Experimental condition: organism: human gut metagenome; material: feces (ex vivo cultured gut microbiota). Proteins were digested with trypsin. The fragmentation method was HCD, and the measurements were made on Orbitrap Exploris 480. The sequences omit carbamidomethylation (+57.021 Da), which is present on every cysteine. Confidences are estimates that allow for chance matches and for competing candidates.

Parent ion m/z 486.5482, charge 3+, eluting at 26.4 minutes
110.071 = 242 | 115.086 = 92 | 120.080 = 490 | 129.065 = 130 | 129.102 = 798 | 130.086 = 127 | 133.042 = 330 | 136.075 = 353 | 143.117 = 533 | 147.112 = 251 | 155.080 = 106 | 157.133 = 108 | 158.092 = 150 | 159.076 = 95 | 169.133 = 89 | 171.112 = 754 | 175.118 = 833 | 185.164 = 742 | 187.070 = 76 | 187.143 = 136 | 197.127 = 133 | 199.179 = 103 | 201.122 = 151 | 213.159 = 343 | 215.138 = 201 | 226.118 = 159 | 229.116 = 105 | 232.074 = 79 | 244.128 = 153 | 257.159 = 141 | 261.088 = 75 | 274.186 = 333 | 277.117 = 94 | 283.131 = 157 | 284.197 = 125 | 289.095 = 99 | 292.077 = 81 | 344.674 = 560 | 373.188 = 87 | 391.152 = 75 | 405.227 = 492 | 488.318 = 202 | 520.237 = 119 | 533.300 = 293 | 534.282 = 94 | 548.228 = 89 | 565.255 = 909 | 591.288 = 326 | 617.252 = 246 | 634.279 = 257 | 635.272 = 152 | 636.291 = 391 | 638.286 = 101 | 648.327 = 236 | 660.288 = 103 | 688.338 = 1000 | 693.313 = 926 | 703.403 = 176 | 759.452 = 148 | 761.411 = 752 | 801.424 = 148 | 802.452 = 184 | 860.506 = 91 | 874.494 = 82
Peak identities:
120.080 → Imm-F
133.042 → Imm-C(cam)
158.092 → y1-NH3
175.118 → y1
226.118 → b2-H2O
244.128 → b2
257.159 → y2-NH3
274.186 → y2
283.131 → y4++
289.095 → internal-GAC
373.188 → b3-H2O
405.227 → y3
520.237 → b4
548.228 → y4-NH3
565.255 → y4
617.252 → b5-NH3
634.279 → b5
636.291 → y5
693.313 → y6
Ranking:
  DKFENMGACMVR: 0.99
Elemental formula: C59H96N18O19S3; Monoisotopic mass: 1456.6261 Da; Intensity explained: 37%; Precursor neutral mass: 1456.623 Da; Residues whose order the peaks leave open: D1-K2, F3-E4
Probably co-isolated: AVLPGMVER (2+), giving b2 171.112, b3 284.197, y5 591.288, y6 688.338, y7 801.424